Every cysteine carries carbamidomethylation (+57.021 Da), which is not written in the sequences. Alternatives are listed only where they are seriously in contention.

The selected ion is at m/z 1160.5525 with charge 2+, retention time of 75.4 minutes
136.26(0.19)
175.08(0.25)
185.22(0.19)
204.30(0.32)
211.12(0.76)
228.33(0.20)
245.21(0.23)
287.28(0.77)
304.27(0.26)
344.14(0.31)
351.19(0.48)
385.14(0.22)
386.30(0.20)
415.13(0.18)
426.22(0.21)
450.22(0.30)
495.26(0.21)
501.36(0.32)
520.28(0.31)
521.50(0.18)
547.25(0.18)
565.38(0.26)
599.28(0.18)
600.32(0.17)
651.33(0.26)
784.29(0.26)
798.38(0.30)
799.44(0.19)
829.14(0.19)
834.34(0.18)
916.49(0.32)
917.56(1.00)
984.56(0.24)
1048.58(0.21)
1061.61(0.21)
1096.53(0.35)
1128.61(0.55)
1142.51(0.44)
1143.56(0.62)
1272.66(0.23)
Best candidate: FRPSYFPFTEPSAEVDVM[Oxidation]GK (confidence 0.99)
Calculated monoisotopic mass: 2319.0882 Da
Precursor error: +1.0 ppm
Share of listed intensity explained: 32%
Bond coverage: 10 of 19
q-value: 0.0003
Order taken from the database: F1-R2, P3-Y5, P7-T9, P11-E14, G19-K20
Fragment matches: 204.30 -> y2, 351.19 -> y3, 450.22 -> y4, 565.38 -> y5, 1048.58 -> y10, 304.27 -> b2, 651.33 -> b5, 798.38 -> b6, 1143.56 -> b9, 1272.66 -> b10, 829.14 -> b14++, 547.25 -> y5-H2O, 136.26 -> imm Y, 799.44 -> b6 isotope

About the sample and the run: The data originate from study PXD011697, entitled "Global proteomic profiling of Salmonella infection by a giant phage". Organism(s): Salmonella phage SPN3US. Sample conditions: material: cells; medium: M9CA medium with glucose. Enzyme: trypsin. Acquisition instrument: Orbitrap Fusion Lumos. MS2 resolution: low (0.5 m/z tolerance).